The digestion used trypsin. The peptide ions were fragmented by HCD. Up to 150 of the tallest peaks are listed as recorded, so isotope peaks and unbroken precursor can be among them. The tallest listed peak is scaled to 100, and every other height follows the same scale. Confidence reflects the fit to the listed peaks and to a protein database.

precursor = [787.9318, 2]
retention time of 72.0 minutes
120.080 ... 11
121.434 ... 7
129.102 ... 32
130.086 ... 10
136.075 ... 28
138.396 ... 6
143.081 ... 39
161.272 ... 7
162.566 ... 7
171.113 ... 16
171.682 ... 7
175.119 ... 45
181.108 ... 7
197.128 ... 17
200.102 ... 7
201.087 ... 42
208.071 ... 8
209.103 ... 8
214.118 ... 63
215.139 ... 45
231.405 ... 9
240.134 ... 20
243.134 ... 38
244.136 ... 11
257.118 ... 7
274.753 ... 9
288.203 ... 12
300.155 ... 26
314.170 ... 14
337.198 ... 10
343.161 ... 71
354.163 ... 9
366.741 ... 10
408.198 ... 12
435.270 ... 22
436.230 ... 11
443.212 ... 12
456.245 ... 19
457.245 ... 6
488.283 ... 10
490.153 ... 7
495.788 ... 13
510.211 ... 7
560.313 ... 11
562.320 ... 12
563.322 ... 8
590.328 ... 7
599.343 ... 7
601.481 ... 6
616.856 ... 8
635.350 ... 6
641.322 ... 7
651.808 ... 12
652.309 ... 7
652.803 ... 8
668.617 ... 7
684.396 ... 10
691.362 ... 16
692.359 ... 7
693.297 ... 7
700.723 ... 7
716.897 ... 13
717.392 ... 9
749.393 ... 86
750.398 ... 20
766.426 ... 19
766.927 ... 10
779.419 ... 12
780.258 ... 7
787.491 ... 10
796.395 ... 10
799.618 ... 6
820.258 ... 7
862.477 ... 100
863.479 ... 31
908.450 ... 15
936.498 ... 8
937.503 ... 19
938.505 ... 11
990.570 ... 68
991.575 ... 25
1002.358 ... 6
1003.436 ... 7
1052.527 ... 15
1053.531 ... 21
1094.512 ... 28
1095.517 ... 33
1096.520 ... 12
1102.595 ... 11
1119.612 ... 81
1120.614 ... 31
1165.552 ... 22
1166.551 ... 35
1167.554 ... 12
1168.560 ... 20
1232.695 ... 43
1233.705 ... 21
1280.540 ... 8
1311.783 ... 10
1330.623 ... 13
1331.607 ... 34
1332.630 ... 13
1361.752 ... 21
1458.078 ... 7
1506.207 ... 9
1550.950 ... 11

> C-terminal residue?
R = arginine.

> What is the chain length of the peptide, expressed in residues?
Length: 13 residues.

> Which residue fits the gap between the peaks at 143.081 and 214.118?
gap=71.037; residue=alanine (A); residue mass=71.037

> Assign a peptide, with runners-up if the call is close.
[+43.0058]-VAELEKINAEFLR
Assignment confidence: 0.99

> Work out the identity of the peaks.
- immonium F, 120.080
- b1, 143.081
- y1, 175.119
- int. AE, 201.087
- b2, 214.118
- int. EL-28, 215.139
- int. EL, 243.134
- int. EL iso1, 244.136
- y2, 288.203
- int. AEL, 314.170
- b3, 343.161
- y3, 435.270
- int. AELE, 443.212
- b4, 456.245
- b4 iso1, 457.245
- y8(2+), 495.788
- y9(2+), 560.313
- y10(2+), 616.856
- y5, 635.350
- y12(2+), 716.897
- y12(2+) iso1, 717.392
- y6, 749.393
- y6 iso1, 750.398
- p-17(2+), 779.419
- y7, 862.477
- y7 iso1, 863.479
- y8, 990.570
- y8 iso1, 991.575
- y9-17, 1102.595
- y9, 1119.612
- y9 iso1, 1120.614
- y10, 1232.695
- y10 iso1, 1233.705
- y11, 1361.752